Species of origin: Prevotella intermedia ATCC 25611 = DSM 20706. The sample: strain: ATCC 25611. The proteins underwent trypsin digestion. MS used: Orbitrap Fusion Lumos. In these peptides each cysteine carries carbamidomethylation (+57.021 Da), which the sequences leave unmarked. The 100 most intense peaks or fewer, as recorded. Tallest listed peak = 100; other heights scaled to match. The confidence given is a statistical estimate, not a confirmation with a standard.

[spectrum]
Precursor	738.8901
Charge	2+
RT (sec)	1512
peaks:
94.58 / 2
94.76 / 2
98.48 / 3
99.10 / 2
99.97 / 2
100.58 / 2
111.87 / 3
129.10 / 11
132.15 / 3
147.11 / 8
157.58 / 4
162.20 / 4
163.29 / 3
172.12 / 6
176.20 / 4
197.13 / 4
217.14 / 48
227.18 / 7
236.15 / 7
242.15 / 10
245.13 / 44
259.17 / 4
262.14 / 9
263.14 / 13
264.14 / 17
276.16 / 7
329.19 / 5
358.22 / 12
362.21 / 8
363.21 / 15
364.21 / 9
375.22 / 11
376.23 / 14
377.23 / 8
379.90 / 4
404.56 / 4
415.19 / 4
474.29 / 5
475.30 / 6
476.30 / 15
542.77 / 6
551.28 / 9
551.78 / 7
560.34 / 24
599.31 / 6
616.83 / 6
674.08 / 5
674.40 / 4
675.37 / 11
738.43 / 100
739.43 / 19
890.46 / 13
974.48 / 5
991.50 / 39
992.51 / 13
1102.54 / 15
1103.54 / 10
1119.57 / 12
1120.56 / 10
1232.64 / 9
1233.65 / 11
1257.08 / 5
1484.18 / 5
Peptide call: MLLQTNTDGKVEK
Confidence in the match: 0.99
Molecular formula: C62H109N17O22S
Matched intensity: 47%
Stretches of unproven order: M1-L2, N6-T7, G9-K10
Assigned peaks: 217.14 (a2); 245.13 (b2); 991.50 (y9); 560.34 (y5); 992.51 (y9 M+1); 890.46 (y8); 358.22 (b3); 1119.57 (y10); 129.10 (y1-H2O); 375.22 (y3); 1233.65 (y11 M+1); 675.37 (y6); 1120.56 (y10 M+1); 242.15 (internal-LQ); 1232.64 (y11); 551.28 (y10-H2O^2); 147.11 (y1); 276.16 (y2); 227.18 (internal-LL); 551.78 (y10-H2O^2 M+1); 616.83 (y11^2); 974.48 (y9-NH3)